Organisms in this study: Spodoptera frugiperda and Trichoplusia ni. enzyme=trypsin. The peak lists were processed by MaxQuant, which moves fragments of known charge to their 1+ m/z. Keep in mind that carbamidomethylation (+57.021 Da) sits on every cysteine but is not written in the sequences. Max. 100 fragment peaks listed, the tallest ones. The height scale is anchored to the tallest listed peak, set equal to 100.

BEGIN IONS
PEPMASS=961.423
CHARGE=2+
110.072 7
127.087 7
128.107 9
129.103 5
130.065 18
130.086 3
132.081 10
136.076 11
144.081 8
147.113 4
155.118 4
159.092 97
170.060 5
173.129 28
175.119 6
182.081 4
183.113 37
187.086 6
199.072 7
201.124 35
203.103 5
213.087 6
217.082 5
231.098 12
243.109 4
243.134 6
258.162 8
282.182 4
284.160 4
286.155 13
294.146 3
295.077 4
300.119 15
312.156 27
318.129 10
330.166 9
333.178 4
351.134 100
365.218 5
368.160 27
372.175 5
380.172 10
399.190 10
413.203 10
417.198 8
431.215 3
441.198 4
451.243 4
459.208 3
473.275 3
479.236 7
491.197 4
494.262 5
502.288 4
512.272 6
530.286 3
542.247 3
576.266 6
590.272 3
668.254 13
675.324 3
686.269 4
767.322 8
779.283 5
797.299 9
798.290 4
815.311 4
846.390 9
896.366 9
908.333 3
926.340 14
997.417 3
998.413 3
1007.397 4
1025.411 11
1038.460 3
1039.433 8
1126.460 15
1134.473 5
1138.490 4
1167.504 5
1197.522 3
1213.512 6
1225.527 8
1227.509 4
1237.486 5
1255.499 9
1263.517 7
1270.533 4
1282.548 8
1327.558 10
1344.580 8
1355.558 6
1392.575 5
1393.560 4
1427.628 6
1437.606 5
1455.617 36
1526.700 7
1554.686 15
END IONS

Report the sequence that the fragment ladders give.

Given a precursor m/z of 961.423 and a charge of 2+, the neutral mass equals 1920.831 Da.

y series, reading in from the C-terminus, initial value water plus a proton (19.018):
y1 182.081: +163.063 = Y
y2 368.160: +186.079 = W
y? 846.390: +478.230 = a gap (residues unknown)
y? 1134.473: +288.083 = maybe C(+57.02) + Q; order not shown
y? 1263.517: +129.044 = E
y? 1392.575: +129.058 = E
Going from the last y ion to the whole peptide (MH+): 529.26 = a gap (residues unknown)

b ions in order from the N-terminus, measured from a proton (1.007):
b2 201.124: +200.117 = maybe L/I + S, or T + V; order not shown
b3 330.166: +129.042 = E
b4 417.198: +87.032 = S
b5 530.286: +113.088 = L/I
b? 1213.512: +683.226 = a gap (residues unknown)
b? 1270.533: +57.021 = G
b? 1327.558: +57.025 = G
b? 1455.617: +128.059 = Q
b? 1554.686: +99.069 = V
From the last b ion to the whole peptide (MH+ - H2O): 349.14 = maybe W + Y; order not shown

b 1213.512 plus y 846.390 differs from the neutral mass plus two protons by 137.06 = H

Partial sequence: [200.117]ESLEE[288.083]HGGQVWY. L is written for L/I.

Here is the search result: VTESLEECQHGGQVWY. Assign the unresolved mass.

- VT: calculated 200.116, observed 200.117
- C(+57.02)Q: calculated 288.089, observed 288.083
Peptide mass: 1920.831 Da (calculated).

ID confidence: confident
Fragment matches: y1 at 182.08 | y2 at 368.16 | y7 at 846.39 | y9 at 1134.47 | y10 at 1263.52 | y11 at 1392.58 | b2 at 201.12 | b3 at 330.17 | b4 at 417.20 | b5 at 530.29 | b10 at 1213.51 | b11 at 1270.53 | b12 at 1327.56 | b13 at 1455.62 | b14 at 1554.69 | b2-H2O at 183.11 | b3-H2O at 312.16 | b4-H2O at 399.19 | b5-H2O at 512.27 | b13-H2O at 1437.61 | a2 at 173.13 | a5 at 502.29 | a13 at 1427.63 | a14 at 1526.70 | internal ES-H2O at 199.07 | internal TE-CO at 203.10 | internal TE-H2O at 213.09 | internal ES at 217.08 | internal TE at 231.10 | internal GGQ at 243.11 | internal LE at 243.13 | internal VW-CO at 258.16 | internal VW at 286.16 | internal TES-H2O at 300.12 | internal TES at 318.13 | internal LEE at 372.18 | internal TESL at 431.22 | internal ESLE at 459.21 | imm(H) at 110.07 | imm(Y) at 136.08 | imm(W) at 159.09